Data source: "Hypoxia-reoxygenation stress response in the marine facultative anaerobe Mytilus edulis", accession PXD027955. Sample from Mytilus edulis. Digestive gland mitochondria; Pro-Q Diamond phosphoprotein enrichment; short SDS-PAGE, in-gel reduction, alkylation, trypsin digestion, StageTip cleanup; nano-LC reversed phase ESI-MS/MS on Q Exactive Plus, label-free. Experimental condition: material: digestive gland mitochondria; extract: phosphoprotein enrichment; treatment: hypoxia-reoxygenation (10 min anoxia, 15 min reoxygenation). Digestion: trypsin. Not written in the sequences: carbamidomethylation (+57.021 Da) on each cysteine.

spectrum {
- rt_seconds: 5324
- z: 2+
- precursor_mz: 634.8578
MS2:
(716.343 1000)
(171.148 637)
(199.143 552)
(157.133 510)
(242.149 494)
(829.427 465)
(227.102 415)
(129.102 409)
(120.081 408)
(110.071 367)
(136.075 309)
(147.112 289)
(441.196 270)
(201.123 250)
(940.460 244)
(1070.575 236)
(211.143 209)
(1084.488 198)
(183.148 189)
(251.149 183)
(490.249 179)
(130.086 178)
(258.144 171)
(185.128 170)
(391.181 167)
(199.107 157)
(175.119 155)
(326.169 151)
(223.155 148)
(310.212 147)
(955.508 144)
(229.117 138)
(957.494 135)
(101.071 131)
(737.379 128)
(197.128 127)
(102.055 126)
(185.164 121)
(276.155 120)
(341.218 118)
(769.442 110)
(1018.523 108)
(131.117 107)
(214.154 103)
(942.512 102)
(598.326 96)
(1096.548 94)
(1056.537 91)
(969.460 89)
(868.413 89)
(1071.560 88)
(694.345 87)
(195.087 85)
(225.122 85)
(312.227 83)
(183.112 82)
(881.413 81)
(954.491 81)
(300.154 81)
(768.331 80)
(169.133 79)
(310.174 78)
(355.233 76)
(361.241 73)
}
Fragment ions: y1 at 147.112; y2 at 276.155; y3 at 391.181; y4 at 490.249; y6 at 716.343; y7 at 829.427; y8 at 957.494; y9 at 1070.575; b2 at 199.143; b3 at 312.227; y1-H2O at 129.102; y1-NH3 at 130.086; y2-H2O at 258.144; y8-NH3 at 940.460; a2 at 171.148; int(PEV) at 326.169; int(VIQ) at 341.218; int(IQL) at 355.233; int(PEVD) at 441.196; imm. Q at 101.071; imm. E at 102.055
Leading candidate: VVIQLPEVDEK
Probability: 99%
Modifications: none
Calculated monoisotopic mass: 1267.7024 Da
Explained intensity: 45%
Bonds covered: 8 of 10
Precursor neutral mass: 1267.701 Da
Residues whose order the peaks leave open: P6-E7